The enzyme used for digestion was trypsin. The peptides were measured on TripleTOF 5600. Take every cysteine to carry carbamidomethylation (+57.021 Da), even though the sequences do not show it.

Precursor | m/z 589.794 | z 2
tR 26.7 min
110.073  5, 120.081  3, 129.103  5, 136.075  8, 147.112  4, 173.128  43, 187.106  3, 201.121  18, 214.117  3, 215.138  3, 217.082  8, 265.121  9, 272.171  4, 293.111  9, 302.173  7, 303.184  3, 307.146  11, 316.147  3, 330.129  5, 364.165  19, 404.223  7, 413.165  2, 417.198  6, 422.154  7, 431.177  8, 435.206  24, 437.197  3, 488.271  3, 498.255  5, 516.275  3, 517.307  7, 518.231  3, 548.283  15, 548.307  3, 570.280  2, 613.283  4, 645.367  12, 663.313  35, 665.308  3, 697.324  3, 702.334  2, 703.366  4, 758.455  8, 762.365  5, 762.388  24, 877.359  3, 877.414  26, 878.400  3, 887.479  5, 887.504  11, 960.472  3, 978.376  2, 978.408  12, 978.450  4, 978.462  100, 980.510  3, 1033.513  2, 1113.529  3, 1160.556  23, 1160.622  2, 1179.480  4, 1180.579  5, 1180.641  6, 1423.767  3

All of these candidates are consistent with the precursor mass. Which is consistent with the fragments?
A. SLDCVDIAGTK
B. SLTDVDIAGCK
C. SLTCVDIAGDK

B, which is SLTDVDIAGCK.

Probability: 0.99
Fragment ions:
- 129.103: y1-H2O
- 147.112: y1
- 173.128: a2
- 201.121: b2
- 215.138: int(LT)
- 217.082: int(TD)
- 302.173: b3
- 307.146: y2
- 330.129: int(DVD)
- 364.165: y3
- 417.198: b4
- 431.177: int(TDVD)
- 435.206: y4
- 488.271: a5
- 498.255: b5-H2O
- 516.275: b5
- 548.283: y5
- 613.283: b6-H2O
- 663.313: y6
- 762.388: y7
- 877.414: y8
- 978.450: y9